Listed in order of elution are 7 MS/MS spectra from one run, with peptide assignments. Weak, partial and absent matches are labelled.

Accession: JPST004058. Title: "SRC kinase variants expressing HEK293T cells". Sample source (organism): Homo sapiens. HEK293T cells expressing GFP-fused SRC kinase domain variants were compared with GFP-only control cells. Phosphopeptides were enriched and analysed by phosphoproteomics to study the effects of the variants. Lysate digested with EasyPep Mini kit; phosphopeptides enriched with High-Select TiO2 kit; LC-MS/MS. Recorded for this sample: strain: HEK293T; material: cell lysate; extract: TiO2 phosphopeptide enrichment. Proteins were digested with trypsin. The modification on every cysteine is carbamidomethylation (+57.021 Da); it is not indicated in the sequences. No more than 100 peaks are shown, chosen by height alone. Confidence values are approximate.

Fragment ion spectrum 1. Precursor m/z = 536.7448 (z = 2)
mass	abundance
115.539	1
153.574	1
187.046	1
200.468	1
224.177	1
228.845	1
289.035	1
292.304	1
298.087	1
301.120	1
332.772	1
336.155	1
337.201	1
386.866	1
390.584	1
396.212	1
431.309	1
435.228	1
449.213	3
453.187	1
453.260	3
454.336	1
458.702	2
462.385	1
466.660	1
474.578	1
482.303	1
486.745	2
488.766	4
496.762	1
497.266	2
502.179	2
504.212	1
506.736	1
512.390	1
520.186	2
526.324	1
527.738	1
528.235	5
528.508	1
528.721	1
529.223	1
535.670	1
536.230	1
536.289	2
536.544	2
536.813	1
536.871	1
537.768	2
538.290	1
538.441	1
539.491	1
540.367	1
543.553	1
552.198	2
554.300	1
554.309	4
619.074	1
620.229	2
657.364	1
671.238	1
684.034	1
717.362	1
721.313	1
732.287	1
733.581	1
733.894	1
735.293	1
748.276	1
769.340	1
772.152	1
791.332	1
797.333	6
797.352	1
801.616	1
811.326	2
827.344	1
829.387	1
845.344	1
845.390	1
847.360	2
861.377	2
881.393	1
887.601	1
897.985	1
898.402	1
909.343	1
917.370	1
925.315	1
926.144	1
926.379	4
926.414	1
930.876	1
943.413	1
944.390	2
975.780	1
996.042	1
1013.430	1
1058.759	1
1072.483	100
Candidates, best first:
- RAPQTY[Phospho]EK, 0.99
Modified residues: phosphorylation on Y6; Elemental formula: C43H70N13O17P; Calculated monoisotopic mass: 1071.4750 Da; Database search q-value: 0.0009
Peak identities:
- b4, 453.26
- y7^2+, 458.70
- parent-18^2+, 527.74
- parent-17^2+, 528.24
- b5, 554.31
- y4, 620.23
- a6, 769.34
- b6, 797.33
- y6-18, 827.34
- y6, 845.34
- b7-17, 909.34
- b7, 926.38
- parent, 1072.48

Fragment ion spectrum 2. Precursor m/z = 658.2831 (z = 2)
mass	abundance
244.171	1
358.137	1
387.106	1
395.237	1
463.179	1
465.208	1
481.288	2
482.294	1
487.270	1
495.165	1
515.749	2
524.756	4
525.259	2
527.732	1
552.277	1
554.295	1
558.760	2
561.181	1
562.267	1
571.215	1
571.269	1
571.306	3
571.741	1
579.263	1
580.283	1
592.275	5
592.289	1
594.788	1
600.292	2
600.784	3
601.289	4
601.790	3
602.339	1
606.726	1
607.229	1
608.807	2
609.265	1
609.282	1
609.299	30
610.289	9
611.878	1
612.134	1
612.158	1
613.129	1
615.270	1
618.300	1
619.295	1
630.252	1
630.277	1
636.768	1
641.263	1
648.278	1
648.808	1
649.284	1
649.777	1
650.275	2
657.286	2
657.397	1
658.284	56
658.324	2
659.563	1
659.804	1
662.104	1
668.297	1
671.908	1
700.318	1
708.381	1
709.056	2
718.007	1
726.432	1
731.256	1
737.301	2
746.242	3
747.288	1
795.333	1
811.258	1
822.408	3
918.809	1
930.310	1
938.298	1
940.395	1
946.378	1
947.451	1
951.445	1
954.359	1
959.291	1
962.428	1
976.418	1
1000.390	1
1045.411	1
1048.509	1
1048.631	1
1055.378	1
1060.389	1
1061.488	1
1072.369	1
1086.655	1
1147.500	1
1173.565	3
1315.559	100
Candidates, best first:
- VRGVS[Phospho]SESSGDR, 0.60
- anything else, 0.40
Peak identities:
- b4-17, 395.24
- b5-98, 481.29
- b5-98 iso1, 482.29
- b5, 579.26
- parent-98^2+, 609.30
- b6-18, 648.28
- parent-18^2+, 649.28
- parent-17^2+, 649.78
- y6, 650.28
- parent^2+, 658.28
- y7, 737.30
- b7, 795.33
- y10-98, 962.43
- y10, 1060.39
- parent, 1315.56

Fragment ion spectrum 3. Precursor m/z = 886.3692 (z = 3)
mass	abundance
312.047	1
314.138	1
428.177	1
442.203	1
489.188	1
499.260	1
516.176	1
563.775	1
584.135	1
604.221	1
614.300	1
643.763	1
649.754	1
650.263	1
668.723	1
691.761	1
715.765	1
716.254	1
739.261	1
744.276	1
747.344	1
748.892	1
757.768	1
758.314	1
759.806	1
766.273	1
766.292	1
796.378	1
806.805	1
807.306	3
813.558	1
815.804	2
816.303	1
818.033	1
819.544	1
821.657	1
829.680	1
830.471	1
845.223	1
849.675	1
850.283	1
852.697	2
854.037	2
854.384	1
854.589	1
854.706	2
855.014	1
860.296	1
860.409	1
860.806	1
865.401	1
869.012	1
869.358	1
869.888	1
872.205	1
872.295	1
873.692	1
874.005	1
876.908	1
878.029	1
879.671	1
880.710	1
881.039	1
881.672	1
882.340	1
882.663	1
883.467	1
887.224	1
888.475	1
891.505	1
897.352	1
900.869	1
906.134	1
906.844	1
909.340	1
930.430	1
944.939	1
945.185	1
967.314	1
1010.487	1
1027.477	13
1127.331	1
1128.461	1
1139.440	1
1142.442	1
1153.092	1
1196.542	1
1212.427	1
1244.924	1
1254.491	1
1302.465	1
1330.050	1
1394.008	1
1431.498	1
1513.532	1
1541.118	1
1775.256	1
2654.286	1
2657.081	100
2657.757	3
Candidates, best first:
- GNTES[Phospho]KTDGDDTETVPSEQSHASGK, 0.20
- GNTESKT[Phospho]DGDDTETVPSEQSHASGK, 0.15
- GNTESKTDGDDT[Phospho]ETVPSEQSHASGK, 0.10
- GNTESKTDGDDTET[Phospho]VPSEQSHASGK, 0.10
- anything else, 0.45
The doubt is over which residue is modified.
Peak identities under the best match:
- y5, 499.26
- y11^2+, 563.78
- y12^2+, 614.30
- b13^2+, 715.77
- b14-17^2+, 757.77
- b14^2+, 766.27
- b15-18^2+, 806.81
- b15-17^2+, 807.31
- b15^2+, 815.80
- b15^2+ iso1, 816.30
- y9, 930.43
- y10, 1027.48
- y21^2+, 1128.46
- b21-18^2+, 1139.44
- b14-18, 1513.53
- parent, 2657.08

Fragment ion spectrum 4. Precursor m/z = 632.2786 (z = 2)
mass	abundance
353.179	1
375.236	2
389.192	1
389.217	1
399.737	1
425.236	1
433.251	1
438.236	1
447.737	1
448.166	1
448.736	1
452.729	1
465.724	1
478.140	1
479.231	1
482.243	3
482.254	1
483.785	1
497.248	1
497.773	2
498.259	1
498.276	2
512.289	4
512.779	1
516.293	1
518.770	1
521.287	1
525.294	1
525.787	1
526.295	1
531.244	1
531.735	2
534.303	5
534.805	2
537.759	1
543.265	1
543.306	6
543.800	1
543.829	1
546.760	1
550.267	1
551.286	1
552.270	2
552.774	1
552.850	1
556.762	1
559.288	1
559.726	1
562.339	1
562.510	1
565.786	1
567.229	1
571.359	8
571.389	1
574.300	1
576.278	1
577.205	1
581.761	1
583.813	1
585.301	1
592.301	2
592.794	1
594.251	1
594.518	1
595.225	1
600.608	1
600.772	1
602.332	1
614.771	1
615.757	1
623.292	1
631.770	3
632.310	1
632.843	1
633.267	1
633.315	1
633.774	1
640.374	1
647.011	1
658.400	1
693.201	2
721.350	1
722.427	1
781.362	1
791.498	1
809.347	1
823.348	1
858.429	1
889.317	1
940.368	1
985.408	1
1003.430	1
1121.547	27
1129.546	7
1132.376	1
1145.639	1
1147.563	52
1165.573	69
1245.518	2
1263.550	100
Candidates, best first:
- TTS[Phospho]RS[Phospho]PVLSR, 0.80
- TT[Phospho]SRS[Phospho]PVLSR, 0.05
- anything else, 0.15
The doubt is over which residue is modified.
Peak identities under the best match:
- y3, 375.24
- y7^2+, 447.74
- y8-98^2+, 482.24
- y5, 571.36
- y9^2+, 581.76
- b5-98, 595.23
- y6-98, 640.37
- b5, 693.20
- b7, 889.32
- parent, 1263.55

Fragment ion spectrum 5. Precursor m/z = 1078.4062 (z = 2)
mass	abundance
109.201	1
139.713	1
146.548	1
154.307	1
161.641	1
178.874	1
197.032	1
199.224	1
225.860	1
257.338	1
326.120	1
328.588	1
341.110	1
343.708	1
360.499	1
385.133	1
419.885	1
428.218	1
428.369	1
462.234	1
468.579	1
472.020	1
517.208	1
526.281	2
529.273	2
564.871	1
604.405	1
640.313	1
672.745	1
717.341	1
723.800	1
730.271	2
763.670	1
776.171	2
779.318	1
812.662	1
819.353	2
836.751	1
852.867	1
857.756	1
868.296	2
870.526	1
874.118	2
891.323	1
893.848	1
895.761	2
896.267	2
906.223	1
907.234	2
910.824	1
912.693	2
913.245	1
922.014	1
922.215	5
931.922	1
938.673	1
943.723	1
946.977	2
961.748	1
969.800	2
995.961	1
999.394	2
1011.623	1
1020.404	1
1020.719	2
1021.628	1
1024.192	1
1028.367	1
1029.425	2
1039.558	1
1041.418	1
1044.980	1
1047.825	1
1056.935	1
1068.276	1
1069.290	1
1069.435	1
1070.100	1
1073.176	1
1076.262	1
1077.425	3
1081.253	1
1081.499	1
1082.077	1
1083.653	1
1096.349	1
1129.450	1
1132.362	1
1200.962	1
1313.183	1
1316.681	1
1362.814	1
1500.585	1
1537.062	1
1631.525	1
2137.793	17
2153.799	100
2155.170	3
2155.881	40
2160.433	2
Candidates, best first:
- ELDQDM[Oxidation]VT[Phospho]EDEDDPGSHK, 0.40
- ELDQDM[Oxidation]VTEDEDDPGS[Phospho]HK, 0.15
- anything else, 0.45
The doubt is over which residue is modified.
Peak identities under the best match:
- y4, 428.22
- y6, 640.31
- b6-18, 730.27
- y15-17^2+, 891.32
- y9, 999.39
- b8, 1028.37
- parent-98^2+, 1029.43
- b13, 1631.53

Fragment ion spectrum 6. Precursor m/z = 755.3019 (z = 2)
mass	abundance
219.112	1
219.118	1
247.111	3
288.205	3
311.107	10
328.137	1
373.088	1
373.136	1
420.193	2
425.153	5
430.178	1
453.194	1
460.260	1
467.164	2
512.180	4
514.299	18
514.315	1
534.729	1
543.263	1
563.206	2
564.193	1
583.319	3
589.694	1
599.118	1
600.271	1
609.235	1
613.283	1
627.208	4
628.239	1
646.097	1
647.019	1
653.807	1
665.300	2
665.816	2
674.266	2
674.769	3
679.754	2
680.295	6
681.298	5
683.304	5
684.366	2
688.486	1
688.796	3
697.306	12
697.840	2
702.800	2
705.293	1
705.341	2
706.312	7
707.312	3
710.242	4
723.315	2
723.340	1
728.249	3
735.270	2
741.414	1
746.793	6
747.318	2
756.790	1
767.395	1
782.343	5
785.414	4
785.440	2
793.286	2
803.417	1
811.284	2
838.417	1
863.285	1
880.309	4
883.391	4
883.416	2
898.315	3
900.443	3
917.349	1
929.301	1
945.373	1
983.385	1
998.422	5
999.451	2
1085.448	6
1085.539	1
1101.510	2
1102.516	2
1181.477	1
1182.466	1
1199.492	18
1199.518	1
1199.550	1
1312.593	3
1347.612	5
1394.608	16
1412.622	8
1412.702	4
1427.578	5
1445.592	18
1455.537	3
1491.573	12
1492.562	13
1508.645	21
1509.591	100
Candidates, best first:
- YM[Oxidation]NSDTTS[Phospho]PELR, 0.95
- YM[Oxidation]NSDTT[Phospho]SPELR, 0.05
The doubt is over which residue is modified.
Modified residues: oxidation on M2 and phosphorylation on S8; Elemental formula: C58H93N16O27PS; Calculated monoisotopic mass: 1508.5854 Da
Peak identities under the best match:
- y2, 288.21
- b2, 311.11
- b3, 425.15
- b4, 512.18
- y4, 514.30
- b5-64, 563.21
- y5-98, 583.32
- b5, 627.21
- y6-98, 684.37
- parent-98^2+, 706.31
- b6-18, 710.24
- b6, 728.25
- parent-17^2+, 746.79
- y6, 782.34
- y7-98, 785.41
- b7-18, 811.28
- y7, 883.39
- b8-98, 898.32
- y8-98, 900.44
- y8, 998.42
- y9, 1085.45
- y10-98, 1101.51
- y10-98 iso1, 1102.52
- y10-18, 1181.48
- y10-17, 1182.47
- y10, 1199.49
- parent, 1509.59

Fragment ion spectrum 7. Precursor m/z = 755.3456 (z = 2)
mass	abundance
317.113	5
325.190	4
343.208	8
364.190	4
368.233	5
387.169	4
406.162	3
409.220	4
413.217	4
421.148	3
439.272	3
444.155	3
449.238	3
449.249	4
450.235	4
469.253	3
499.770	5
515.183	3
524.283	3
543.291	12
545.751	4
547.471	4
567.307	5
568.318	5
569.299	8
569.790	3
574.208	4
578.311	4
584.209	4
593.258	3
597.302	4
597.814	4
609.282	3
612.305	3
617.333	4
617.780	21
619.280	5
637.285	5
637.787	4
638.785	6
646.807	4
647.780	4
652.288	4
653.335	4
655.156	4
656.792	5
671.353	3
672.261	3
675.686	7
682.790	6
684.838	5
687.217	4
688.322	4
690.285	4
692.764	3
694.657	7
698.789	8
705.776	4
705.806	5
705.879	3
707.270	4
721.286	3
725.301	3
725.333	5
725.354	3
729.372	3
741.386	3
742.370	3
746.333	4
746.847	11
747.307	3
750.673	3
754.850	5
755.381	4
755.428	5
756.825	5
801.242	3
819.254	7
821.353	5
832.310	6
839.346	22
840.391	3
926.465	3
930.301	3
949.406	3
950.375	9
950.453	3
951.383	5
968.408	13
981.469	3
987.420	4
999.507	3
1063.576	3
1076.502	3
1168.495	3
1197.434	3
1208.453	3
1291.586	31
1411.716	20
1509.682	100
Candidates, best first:
- AFGPGLQGGSAGS[Phospho]PAR, 0.75
- AFGPGLQGGS[Phospho]AGSPAR, 0.15
The doubt is over which residue is modified.
Peak identities under the best match:
- internal GPGL, 325.19
- y3, 343.21
- y5-98, 469.25
- b6, 543.29
- y14-98^2+, 597.30
- y13-17^2+, 609.28
- y13^2+, 617.78
- y14-18^2+, 637.29
- y14-18^2+ iso1, 637.79
- b7-18, 653.34
- b7, 671.35
- y7, 725.30
- parent-18^2+, 746.33
- parent-17^2+, 746.85
- y9, 839.35
- y10-18, 949.41
- y10-17, 950.38
- y10-17 iso1, 951.38
- y14, 1291.59
- parent, 1509.68